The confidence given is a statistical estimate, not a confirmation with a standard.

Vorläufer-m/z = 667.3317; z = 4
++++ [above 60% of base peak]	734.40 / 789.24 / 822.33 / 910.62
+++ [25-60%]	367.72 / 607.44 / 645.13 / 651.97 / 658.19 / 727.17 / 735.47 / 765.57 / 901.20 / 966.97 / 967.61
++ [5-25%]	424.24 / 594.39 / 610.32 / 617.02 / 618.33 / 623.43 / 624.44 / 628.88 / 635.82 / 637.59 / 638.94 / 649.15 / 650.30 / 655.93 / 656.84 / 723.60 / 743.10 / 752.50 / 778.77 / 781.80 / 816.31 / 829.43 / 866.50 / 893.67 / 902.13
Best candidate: TTVAN(deam)FKDILDGKYDHIPEDAFR (fair)
Precursor neutral mass: 2665.298 Da
Peak labels: 367.72 y6++ | 424.24 y7++ | 607.44 b16+++ | 610.32 b11++ | 618.33 b6-NH3 | 638.94 b12++ | 645.13 b17+++ | 727.17 y18+++ | 734.40 y6 | 735.47 y6 isotope | 765.57 y19+++ | 781.80 y13++ | 789.24 y20+++ | 822.33 y21+++ | 910.62 b16++ | 966.97 b17++

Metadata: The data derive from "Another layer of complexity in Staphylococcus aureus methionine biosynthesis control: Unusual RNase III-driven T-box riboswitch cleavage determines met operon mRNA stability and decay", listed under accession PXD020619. Taxonomy: Staphylococcus aureus subsp. aureus str. Newman. Recorded for this sample: strain: Newman; material: cells; medium: chemically defined medium without methionine; treatment: methionine addition after methionine deprivation; dose: 10 mM methionine; time: 240 min after methionine addition; method: Orbitrap Elite, label-free. Cleavage enzyme: trypsin. Fragmentation used: CID. Fragments were measured at unit resolution, so match them within 0.5 m/z.